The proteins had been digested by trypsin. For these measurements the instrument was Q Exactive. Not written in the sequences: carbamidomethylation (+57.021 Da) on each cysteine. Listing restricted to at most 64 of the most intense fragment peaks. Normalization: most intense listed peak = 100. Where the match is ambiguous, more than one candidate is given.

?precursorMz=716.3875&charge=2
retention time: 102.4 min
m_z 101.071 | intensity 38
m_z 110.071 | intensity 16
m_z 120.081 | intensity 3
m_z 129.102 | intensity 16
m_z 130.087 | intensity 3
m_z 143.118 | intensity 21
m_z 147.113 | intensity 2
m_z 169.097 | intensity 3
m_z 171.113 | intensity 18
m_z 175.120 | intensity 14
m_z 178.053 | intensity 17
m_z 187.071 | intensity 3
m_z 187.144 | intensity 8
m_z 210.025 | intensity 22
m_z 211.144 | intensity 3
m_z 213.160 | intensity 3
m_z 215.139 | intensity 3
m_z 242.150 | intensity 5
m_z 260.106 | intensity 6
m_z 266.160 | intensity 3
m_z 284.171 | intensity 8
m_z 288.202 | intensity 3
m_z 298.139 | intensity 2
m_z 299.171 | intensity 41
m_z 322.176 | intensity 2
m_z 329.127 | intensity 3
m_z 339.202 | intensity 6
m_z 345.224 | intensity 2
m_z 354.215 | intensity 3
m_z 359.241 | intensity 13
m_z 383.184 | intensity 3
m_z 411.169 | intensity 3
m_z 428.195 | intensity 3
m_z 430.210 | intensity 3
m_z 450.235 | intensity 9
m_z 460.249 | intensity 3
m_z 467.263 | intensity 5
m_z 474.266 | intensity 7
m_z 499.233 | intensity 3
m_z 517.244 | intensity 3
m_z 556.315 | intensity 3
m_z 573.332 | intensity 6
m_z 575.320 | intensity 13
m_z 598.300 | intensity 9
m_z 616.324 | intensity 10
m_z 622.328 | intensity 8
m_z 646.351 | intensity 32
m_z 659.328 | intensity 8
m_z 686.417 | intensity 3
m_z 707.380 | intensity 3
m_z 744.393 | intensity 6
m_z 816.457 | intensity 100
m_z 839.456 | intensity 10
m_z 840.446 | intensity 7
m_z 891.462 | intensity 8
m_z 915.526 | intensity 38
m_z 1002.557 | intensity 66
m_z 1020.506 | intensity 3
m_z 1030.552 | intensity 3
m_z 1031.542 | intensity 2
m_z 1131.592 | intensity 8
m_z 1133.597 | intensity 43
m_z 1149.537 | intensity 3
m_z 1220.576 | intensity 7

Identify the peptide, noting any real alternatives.
#1 GLQMSVVAATDAIR - high

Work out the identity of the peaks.
101.071 [imm. Q], 143.118 [a2], 171.113 [b2], 175.120 [y1], 187.071 [int DA], 242.150 [int LQ], 260.106 [int QM], 288.202 [y2], 299.171 [b3], 359.241 [y3], 430.210 [b4], 474.266 [y4], 499.233 [b5-H2O], 517.244 [b5], 575.320 [y5], 598.300 [b6-H2O], 622.328 [y12-H2O^2], 646.351 [y6], 707.380 [precursor-H2O^2], 816.457 [y8], 915.526 [y9], 1002.557 [y10], 1133.597 [y11]